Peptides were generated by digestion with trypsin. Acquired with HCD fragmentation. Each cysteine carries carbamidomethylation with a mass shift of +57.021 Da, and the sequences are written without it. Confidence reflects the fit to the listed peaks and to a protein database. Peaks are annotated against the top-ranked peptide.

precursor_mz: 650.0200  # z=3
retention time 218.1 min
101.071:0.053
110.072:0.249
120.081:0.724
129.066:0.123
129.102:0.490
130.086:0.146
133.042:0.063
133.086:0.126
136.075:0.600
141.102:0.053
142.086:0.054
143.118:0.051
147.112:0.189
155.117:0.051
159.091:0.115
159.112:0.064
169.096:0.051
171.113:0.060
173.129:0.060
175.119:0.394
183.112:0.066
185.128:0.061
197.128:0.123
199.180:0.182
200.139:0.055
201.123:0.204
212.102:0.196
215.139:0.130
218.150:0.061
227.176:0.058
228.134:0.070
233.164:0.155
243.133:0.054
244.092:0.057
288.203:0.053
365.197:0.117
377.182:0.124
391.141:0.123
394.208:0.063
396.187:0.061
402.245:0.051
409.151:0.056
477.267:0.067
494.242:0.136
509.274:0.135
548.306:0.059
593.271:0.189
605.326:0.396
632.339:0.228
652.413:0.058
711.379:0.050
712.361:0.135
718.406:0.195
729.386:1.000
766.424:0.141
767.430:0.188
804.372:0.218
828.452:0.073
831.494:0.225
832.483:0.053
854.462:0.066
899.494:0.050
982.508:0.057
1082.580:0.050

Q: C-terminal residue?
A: Lysine, K.

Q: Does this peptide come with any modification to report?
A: Yes. Modification entry: carbamylation on the N-terminus.

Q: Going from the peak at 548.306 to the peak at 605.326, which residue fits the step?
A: The gap amounts to 57.020; the matching residue is glycine (G) at residue mass 57.021.

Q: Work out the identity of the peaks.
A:
* 147.11 = y1 +K
* 218.15 = y2 +A
* 477.27 = y5 +STA
* 548.31 = y6 +A
* 605.33 = y7 +G
* 718.41 = y8 +I
* 831.49 = y9 +I
* 409.15 = b3 +[Carbamyl]-MSF
* 593.27 = b5 +IA
* 804.37 = b7 +PN
* 129.10 = y1-H2O
* 130.09 = y1-NH3
* 200.14 = y2-H2O
* 201.12 = y2-NH3
* 391.14 = b3-H2O
* 120.08 = immonium F

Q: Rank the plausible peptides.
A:
* [Carbamyl]-MSFIAPNLSIIIGASTAAK (90%)
Likely co-fragmented peptide: EGINIFLDGYVPTENLR/3 at m/z 650.67, with y1 175.12, y2 288.20, y3 402.25, y5 632.34, y6 729.39, y7 828.45